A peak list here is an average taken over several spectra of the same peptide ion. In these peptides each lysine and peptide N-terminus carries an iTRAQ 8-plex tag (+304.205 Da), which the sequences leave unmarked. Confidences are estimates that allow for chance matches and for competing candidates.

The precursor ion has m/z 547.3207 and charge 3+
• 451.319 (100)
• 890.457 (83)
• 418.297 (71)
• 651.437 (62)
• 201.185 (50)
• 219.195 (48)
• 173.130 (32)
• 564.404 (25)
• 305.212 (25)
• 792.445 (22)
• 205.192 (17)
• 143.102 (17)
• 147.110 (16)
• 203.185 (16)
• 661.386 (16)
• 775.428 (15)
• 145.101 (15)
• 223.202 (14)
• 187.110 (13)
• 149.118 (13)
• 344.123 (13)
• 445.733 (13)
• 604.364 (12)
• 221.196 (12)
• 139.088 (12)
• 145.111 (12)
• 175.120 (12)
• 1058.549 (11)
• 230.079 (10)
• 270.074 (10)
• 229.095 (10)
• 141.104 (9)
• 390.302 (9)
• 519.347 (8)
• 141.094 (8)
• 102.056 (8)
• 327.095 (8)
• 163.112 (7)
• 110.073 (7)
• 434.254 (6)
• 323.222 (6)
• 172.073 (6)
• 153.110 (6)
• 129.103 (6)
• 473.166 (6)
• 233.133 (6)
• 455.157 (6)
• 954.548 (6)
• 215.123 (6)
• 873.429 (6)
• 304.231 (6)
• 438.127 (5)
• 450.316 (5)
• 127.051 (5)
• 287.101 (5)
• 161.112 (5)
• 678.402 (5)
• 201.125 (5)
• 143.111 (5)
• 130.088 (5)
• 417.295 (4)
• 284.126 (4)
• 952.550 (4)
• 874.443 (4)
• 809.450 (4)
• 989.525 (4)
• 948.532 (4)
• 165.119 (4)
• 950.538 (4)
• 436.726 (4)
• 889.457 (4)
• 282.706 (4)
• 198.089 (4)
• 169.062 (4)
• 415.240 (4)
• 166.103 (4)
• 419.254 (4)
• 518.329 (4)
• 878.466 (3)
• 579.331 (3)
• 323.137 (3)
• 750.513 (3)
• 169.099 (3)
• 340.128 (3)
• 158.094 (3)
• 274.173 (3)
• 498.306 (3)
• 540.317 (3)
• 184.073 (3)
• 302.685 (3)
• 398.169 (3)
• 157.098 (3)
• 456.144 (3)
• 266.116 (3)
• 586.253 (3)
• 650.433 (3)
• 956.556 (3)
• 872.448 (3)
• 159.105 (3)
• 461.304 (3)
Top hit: LEGGNDVSLK - firm, 99%
Modified residues: only the fixed ones
Elemental formula: C57[13C]14H122N18[15N]2O23
Intensity explained: 45%
Cleavages seen: 8 of 9
Organism: Escherichia coli
Assignments:
- 451.319: y1
- 564.404: y2
- 282.706: y2(2+)
- 651.437: y3
- 750.513: y4
- 418.297: b1
- 604.364: b3
- 661.386: b4
- 775.428: b5
- 890.457: b6
- 989.525: b7
- 872.448: b6-H2O
- 873.429: b6-NH3
- 1058.549: b8-H2O
- 390.302: a1
- 519.347: a2
- 229.095: int GGN
- 287.101: int GND
- 344.123: int GGND
- 102.056: E immonium
- 305.212: intact tag
- 874.443: b6-NH3 13C

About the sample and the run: Source organism: Escherichia coli. Which fragmentation method? HCD.